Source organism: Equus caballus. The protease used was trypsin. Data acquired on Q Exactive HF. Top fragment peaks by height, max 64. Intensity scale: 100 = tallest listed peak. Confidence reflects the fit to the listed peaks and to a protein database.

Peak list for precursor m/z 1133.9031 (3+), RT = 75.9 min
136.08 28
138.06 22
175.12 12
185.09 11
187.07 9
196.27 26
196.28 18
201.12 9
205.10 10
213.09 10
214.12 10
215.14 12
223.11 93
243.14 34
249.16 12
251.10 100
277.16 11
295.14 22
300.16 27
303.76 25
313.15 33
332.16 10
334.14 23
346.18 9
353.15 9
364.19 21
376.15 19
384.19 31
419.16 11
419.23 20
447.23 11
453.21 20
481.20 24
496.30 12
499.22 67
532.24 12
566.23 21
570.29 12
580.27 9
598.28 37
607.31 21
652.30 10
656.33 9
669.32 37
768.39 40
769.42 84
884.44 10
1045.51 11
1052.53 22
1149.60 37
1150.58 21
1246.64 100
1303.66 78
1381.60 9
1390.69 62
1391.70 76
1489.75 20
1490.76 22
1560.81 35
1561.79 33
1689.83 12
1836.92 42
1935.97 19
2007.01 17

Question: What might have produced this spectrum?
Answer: SYIEGFVPSQADVAVFEAVSGPPPADLC[Carbamidomethyl]HALR
Probability correct: 99%

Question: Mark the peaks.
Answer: 136.08 is Imm-Y | 175.12 is y1 | 185.09 is internal-PS | 187.07 is internal-EG | 205.10 is internal-GF | 215.14 is internal-IE-CO | 223.11 is a2 | 243.14 is internal-IE | 249.16 is internal-YI-CO | 251.10 is b2 | 277.16 is internal-YI | 295.14 is internal-PSQ-H2O | 300.16 is internal-IEG | 313.15 is internal-PSQ | 334.14 is internal-EGF | 346.18 is b3-H2O | 364.19 is b3 | 384.19 is internal-PSQA | 447.23 is internal-IEGF | 496.30 is y4 | 499.22 is internal-PSQAD | 532.24 is b5-H2O | 598.28 is internal-PSQADV | 656.33 is y5 | 769.42 is y6 | 884.44 is y7 | 1052.53 is y9 | 1149.60 is y10 | 1246.64 is y11 | 1303.66 is y12 | 1390.69 is y13 | 1391.70 is y13+i | 1489.75 is y14 | 1490.76 is y14+i | 1560.81 is y15 | 1689.83 is y16 | 1836.92 is y17 | 1935.97 is y18 | 2007.01 is y19

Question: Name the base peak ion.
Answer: mz=1246.64; ion=y11; description=the last 11 residues (PPPADLCHALR), charge 1+